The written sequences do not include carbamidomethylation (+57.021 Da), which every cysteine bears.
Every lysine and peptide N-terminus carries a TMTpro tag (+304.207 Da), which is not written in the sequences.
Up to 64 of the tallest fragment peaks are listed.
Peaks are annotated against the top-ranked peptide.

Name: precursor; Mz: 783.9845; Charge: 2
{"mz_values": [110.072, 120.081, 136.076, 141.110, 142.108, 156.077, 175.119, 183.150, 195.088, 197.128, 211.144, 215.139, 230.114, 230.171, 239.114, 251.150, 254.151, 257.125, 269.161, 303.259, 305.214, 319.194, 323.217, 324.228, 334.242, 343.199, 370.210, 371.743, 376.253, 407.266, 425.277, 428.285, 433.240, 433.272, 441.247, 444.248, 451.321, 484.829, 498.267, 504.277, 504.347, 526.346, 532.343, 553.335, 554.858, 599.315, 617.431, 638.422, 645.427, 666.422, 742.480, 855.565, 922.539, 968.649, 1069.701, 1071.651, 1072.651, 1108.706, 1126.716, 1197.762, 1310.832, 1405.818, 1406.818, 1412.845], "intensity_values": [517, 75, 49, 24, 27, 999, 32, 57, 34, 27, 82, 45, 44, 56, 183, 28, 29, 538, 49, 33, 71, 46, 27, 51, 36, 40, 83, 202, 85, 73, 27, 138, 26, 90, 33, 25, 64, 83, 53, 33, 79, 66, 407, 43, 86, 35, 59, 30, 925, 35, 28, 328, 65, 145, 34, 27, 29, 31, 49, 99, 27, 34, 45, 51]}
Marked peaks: 156.077 (y1 +H) | 257.125 (y2 +T) | 370.210 (y3 +I) | 441.247 (y4 +A) | 498.267 (y5 +G) | 599.315 (y6 +T) | 922.539 (y9 +PLL) | 376.253 (b1 +A) | 433.272 (b2 +G) | 532.343 (b3 +V) | 645.427 (b4 +L) | 742.480 (b5 +P) | 855.565 (b6 +L) | 968.649 (b7 +L) | 1069.701 (b8 +T) | 1126.716 (b9 +G) | 1197.762 (b10 +A) | 1310.832 (b11 +I) | 239.114 (y2-H2O) | 1108.706 (b9-H2O) | 504.347 (a3) | 617.431 (a4) | 183.150 (int(LP-CO)) | 197.128 (int(LT-H2O)) | 211.144 (int(LP)) | 215.139 (int(LT)) | 230.114 (int(TGA)) | 324.228 (int(LPL)) | 343.199 (int(LTGA)) | 425.277 (int(PLLT)) | 553.335 (int(PLLTGA)) | 110.072 (imm(H)) | 305.214 (tag ion)
Likeliest peptide: AGVLPLLTGAITH 0.99
Modified residues: only the fixed ones
Theoretical neutral mass: 1565.9466 Da
Matched intensity: 77%
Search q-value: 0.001
Taxon: Homo sapiens
Cleavage: one end was not made by the enzyme

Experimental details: The sample material stems from Homo sapiens. The sample: material: cells; health: childhood B cell precursor acute lymphoblastic leukemia; extract: soluble protein after heat treatment; fraction: 55. For digestion, trypsin was used. Fragmentation: HCD; instrument: Q Exactive HF.